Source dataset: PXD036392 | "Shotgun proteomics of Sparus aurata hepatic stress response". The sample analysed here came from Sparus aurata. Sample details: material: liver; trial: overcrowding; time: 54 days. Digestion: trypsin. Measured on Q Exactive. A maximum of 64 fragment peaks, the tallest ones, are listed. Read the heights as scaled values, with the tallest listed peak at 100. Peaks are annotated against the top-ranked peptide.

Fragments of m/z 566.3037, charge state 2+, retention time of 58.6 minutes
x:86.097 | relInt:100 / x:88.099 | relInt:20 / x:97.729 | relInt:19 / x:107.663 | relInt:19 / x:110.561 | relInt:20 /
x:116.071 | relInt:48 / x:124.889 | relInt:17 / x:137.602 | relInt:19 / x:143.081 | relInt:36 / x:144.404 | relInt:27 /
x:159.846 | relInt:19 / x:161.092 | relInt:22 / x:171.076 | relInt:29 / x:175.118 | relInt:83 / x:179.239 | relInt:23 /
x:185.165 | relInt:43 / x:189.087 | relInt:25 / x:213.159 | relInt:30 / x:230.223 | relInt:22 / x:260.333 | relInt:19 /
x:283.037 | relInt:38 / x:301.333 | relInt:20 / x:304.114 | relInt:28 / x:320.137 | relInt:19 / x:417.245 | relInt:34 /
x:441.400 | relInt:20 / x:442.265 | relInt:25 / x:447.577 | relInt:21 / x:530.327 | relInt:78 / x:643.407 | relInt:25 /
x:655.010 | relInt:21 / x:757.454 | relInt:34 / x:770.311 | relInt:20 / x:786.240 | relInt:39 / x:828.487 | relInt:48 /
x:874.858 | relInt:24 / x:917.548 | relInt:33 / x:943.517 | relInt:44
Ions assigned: 86.097 = L/I immonium; 175.118 = y1; 530.327 = y4; 828.487 = y7; 943.517 = y8; 757.454 = y6; 417.245 = y3; 171.076 = b2-H2O; 304.114 = b3; 643.407 = y5; 189.087 = b2; 161.092 = a2
Peptide call: STDANLILER 99%
Modified residues: none; Calculated monoisotopic mass: 1130.5932 Da; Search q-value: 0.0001; Source protein: Single-stranded DNA-binding protein (SSBP1, A0A671XC38); Residues the ladder does not order: S1-T2, L8-E9